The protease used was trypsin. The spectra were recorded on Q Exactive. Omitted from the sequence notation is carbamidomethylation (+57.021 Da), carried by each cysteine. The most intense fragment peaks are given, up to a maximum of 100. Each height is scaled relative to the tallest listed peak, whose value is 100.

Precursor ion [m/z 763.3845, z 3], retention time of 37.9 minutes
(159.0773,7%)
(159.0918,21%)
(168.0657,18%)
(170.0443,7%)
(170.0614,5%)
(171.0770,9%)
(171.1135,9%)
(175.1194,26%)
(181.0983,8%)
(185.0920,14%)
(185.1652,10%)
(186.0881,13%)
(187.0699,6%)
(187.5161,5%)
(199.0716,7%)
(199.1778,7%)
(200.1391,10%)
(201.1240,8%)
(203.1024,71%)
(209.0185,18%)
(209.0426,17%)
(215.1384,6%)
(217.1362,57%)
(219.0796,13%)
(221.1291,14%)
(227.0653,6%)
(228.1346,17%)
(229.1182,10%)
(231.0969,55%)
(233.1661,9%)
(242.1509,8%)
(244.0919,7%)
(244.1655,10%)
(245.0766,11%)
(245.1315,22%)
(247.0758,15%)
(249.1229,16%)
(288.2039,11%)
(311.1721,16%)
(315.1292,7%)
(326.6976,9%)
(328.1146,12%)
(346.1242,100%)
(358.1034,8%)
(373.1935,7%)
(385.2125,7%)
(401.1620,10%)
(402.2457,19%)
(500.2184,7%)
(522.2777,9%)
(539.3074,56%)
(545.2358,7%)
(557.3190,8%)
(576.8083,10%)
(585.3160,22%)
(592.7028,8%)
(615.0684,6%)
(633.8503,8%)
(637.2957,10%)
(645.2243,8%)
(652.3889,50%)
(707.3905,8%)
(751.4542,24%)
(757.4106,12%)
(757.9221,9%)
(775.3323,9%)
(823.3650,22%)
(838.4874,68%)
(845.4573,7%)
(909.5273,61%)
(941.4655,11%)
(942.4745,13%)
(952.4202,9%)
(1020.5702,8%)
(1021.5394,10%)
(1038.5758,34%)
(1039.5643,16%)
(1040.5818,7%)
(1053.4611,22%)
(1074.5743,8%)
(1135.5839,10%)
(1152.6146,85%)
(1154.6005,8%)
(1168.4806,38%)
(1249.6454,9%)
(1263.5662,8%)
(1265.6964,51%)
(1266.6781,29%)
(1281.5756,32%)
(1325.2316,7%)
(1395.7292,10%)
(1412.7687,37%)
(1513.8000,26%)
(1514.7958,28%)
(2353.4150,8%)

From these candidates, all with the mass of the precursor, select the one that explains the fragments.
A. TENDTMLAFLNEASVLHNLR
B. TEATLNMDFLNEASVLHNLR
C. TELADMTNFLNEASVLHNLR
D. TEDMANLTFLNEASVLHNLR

Answer: D
Per candidate, the matched b and y ions number 15 for A, 15 for B, 15 for C and 19 for D.

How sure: 0.99
Interpreted peaks: 159.0773: internal AS; 175.1194: y1; 186.0881: internal AN; 200.1391: internal NL-CO; 203.1024: a2; 215.1384: internal LT; 219.0796: internal DM-CO; 221.1291: internal TF-CO; 227.0653: internal ED-H2O; 228.1346: internal NL; 231.0969: b2; 244.0919: internal NE; 245.0766: internal ED; 247.0758: internal DM; 249.1229: internal TF; 288.2039: y2; 315.1292: internal NEA; 326.6976: y5++; 328.1146: b3-H2O; 346.1242: b3; 385.2125: y3-NH3; 402.2457: y3; 522.2777: y4-NH3; 539.3074: y4; 576.8083: y10++; 645.2243: b6-NH3; 652.3889: y5; 751.4542: y6; 757.4106: y13++; 775.3323: b7; 838.4874: y7; 909.5273: y8; 1020.5702: y9-H2O; 1021.5394: y9-NH3; 1038.5758: y9; 1135.5839: y10-NH3; 1152.6146: y10; 1265.6964: y11; 1395.7292: y12-NH3; 1412.7687: y12; 1513.8000: y13; 1514.7958: y13 13C